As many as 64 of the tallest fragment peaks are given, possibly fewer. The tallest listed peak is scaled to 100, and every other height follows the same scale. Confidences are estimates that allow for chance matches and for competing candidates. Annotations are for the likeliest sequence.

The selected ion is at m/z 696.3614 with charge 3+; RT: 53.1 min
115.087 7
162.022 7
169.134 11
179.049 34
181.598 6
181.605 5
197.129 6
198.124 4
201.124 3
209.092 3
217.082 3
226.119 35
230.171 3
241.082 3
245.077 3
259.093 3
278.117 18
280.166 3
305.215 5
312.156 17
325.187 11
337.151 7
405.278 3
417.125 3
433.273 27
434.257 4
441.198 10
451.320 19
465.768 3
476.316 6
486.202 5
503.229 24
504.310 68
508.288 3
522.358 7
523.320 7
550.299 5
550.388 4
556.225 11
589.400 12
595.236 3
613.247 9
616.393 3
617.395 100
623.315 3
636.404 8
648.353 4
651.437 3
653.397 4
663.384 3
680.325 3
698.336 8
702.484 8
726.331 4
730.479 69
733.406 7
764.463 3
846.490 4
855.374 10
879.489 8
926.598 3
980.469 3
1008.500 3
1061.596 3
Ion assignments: 179.05 -> y1 +C[Carbamidomethyl], 278.12 -> y2 +V, 503.23 -> y4 +PQ, 433.27 -> b1 +[TMTpro]-Q, 504.31 -> b2 +A, 617.40 -> b3 +L, 730.48 -> b4 +I, 926.60 -> b6 +PV, 486.20 -> y4-NH3, 405.28 -> a1, 476.32 -> a2, 589.40 -> a3, 702.48 -> a4, 169.13 -> internal PV-CO, 197.13 -> internal PV, 198.12 -> internal PQ-CO, 217.08 -> internal DE-CO, 226.12 -> internal PQ, 245.08 -> internal DE, 312.16 -> internal PVD, 325.19 -> internal PQV, 417.13 -> internal DEDG, 441.20 -> internal PVDE, 556.23 -> internal PVDED, 613.25 -> internal PVDEDG, 305.22 -> intact tag
Top hit: [TMTpro]-QALIPVDEDGLEPQVC[Carbamidomethyl], very strong, 99%
PTMs: a TMTpro tag on the N-terminus and carbamidomethylation on C16
Chemical formula: C84[13C]7H148N20[15N]2O31S
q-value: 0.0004
Protein's organism: Mus musculus
Neutral mass: 2086.062 Da
Specificity: one end was not made by the enzyme

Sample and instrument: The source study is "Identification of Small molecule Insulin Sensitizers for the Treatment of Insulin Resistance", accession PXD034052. The sample analysed here came from Mus musculus. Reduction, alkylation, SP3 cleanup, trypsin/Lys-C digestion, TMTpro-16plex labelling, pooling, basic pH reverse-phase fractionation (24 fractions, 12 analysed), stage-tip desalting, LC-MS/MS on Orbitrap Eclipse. Sample details: multiplex: pooled TMTpro-16plex channels of mixed experimental conditions. Digested with trypsin. Data were collected with HCD fragmentation on Orbitrap Eclipse.